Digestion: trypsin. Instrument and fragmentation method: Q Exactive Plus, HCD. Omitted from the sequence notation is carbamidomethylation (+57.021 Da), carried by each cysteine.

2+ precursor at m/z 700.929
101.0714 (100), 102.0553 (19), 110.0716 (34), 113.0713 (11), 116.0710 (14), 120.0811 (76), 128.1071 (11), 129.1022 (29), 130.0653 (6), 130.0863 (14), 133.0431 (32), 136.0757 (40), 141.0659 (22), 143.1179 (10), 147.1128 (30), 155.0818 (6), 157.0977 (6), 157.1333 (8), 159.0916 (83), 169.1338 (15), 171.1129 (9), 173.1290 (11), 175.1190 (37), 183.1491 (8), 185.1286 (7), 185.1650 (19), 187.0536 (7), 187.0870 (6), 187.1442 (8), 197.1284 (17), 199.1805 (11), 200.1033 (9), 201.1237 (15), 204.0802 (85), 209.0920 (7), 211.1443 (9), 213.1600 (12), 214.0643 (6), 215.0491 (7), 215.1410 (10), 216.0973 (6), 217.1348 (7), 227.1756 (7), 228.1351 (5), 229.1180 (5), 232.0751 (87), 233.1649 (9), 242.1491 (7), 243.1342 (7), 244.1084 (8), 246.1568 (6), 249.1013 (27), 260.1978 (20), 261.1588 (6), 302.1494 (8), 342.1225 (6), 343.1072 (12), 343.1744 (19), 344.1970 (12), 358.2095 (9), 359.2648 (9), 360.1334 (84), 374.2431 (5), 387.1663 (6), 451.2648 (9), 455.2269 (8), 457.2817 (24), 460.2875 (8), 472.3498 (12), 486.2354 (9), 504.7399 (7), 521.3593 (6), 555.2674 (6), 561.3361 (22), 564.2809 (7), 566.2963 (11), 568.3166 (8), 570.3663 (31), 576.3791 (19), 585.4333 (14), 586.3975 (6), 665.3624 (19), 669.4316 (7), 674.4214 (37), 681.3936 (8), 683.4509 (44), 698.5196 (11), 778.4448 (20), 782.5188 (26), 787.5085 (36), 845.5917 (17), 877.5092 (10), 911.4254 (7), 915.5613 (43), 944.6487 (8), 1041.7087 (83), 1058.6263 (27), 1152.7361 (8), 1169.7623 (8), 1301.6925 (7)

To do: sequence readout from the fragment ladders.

Since the precursor at m/z 700.929 has charge 2+, its neutral mass is 1399.843 Da.

y ions: C-terminus first, starting mass water plus a proton (19.018):
y1 147.1128: +128.0950 = K
y2 260.1978: +113.0850 = L/I
y3 359.2648: +99.0670 = V
y4 472.3498: +113.0850 = L/I
y5 585.4333: +113.0835 = L/I
y6 698.5196: +113.0863 = L/I
y7 845.5917: +147.0721 = F
y8 944.6487: +99.0570 = V
y9 1041.7087: +97.0600 = P
y10 1169.7623: +128.0536 = Q
How far from the last y ion to MH+? 231.09 = an unassigned stretch

Take a proton (1.007) as the start and read the b series from the N-terminus:
b2 232.0751: +231.0678 = a gap that may be A + C(+57.02) (this step gives no order)
b3 360.1334: +128.0583 = Q

Together the steps give <gap 231.0678>QPVFLLLVLK, with each open stretch written as its mass. Read L as L or I.

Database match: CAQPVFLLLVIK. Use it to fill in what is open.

231.0678 Da is C(cam)A, whose residues add up to 231.068.
Total: 1399.826 Da calculated, 1399.843 Da from the precursor.

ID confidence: 90%
Interpreted peaks: y1 147.1128 | y2 260.1978 | y3 359.2648 | y4 472.3498 | y5 585.4333 | y6 698.5196 | y7 845.5917 | y8 944.6487 | y9 1041.7087 | y9++ 521.3593 | y10 1169.7623 | b2 232.0751 | b3 360.1334 | y1-H2O 129.1022 | y1-NH3 130.0863 | y10-NH3 1152.7361 | b2-H2O 214.0643 | b3-H2O 342.1225 | b3-NH3 343.1072 | a1 133.0431 | a2 204.0802 | int(PVF) 344.1970 | int(FLL) 374.2431 | int(PVFL) 457.2817 | int(PVFLL) 570.3663 | int(PVFLLL) 683.4509 | imm. Q 101.0714 | imm. F 120.0811
Further peaks fit a co-eluting peptide: QSTTHLADGPFAVLVDYIR/3 at m/z 701.71, with y1 175.1190 | b2 216.0973 | y3 451.2648 | y4 566.2963 | y5 665.3624 | y6 778.4448 | y7 877.5092 | b9 911.4254